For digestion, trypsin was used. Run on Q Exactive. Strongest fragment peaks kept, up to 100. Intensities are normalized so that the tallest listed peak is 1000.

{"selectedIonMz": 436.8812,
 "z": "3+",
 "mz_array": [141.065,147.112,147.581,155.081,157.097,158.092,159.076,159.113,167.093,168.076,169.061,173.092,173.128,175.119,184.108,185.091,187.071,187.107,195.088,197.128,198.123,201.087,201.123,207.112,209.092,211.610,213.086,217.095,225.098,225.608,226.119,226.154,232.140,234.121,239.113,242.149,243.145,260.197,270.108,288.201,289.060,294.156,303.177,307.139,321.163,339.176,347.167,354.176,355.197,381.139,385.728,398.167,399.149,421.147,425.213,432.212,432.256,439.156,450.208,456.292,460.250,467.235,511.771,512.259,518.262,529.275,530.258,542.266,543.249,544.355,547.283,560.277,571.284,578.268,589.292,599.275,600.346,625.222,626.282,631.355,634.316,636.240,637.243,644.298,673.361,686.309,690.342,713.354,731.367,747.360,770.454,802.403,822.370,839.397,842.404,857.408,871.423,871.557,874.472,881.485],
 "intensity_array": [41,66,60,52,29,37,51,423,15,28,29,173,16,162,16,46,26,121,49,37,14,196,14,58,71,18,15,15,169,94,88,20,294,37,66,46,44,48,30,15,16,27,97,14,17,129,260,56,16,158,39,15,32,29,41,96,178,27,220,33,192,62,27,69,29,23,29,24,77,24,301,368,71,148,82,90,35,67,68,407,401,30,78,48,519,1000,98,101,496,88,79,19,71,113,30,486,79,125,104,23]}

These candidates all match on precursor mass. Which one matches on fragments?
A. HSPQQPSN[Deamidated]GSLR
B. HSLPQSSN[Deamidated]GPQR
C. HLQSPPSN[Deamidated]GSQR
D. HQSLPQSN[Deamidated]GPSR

A, peptide HSPQQPSN[Deamidated]GSLR.

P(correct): 99%
Peak assignments: 158.092 y1-NH3, 175.119 y1, 217.095 b4-NH3++, 225.098 b2, 225.608 b4++, 288.201 y2, 294.156 a3, 354.176 internal PQQ, 432.256 y4, 450.208 b4, 529.275 y5-H2O, 530.258 y5-NH3, 547.283 y5, 578.268 b5, 634.316 y6, 713.354 y7-H2O, 731.367 y7, 842.404 y8-NH3